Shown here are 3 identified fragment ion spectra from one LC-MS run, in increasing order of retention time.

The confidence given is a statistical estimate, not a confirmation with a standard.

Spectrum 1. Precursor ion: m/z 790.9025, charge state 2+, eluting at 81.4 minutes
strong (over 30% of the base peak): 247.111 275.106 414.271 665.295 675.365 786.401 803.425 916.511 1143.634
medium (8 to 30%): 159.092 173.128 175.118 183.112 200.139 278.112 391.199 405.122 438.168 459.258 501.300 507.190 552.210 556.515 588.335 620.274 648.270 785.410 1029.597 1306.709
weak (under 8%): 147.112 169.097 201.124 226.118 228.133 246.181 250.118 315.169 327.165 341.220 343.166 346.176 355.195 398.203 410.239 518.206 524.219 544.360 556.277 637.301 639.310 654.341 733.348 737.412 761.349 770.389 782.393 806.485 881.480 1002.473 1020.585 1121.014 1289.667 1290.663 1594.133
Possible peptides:
- C[+57.0215]IYN[+0.9840]LLQSSSPAVK 0.99
Fragment ions:
y1	147.11
y2	246.18
y4	414.27
y5	501.30
y6	588.34
y7	675.37
y8	803.43
y9	916.51
y10	1029.60
y12(2+)	654.34
b4	552.21
b5	665.30
y8-18	785.41
y8-17	786.40
y12-18	1289.67
y12-17	1290.66
b5-17	648.27
b6-17	761.35
a4	524.22
a5	637.30
precursor-17(2+)	782.39
internal PA	169.10
internal SPAV	355.20

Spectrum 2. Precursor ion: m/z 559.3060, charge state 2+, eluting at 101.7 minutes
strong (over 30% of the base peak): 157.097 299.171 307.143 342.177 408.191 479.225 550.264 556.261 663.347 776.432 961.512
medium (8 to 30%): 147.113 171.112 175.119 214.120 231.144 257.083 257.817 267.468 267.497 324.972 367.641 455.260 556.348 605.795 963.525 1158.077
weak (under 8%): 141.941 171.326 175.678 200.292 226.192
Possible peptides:
- [+43.0058]-LGQLLAATC[+57.0215]K 0.99
Fragment ions:
y1	147.11
y2	307.14
y3	408.19
y4	479.23
y5	550.26
y6	663.35
y7	776.43
y9	961.51
b1	157.10
b2	214.12
b3	342.18
b4	455.26
internal GQL	299.17

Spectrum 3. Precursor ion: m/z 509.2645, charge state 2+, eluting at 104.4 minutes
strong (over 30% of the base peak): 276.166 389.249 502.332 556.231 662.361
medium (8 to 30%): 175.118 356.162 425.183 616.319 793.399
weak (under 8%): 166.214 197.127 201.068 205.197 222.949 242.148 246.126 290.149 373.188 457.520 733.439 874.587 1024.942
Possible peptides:
- [-17.0265]-QLMC[+57.0215]LLTR 0.99
Fragment ions:
y1	175.12
y2	276.17
y3	389.25
y4	502.33
y5	662.36
y6	793.40
b3	356.16
a2	197.13

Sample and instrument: This one is from Homo sapiens. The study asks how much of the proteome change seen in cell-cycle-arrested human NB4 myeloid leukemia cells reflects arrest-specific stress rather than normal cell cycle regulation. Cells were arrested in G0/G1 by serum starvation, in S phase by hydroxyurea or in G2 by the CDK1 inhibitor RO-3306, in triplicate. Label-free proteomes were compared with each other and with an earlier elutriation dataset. Sample conditions: strain: NB4; material: cells; medium: RPMI-1640; method: label-free nanoLC-MS/MS, Q Exactive, Top10 HCD. Protease: trypsin. Fragmentation technique: HCD.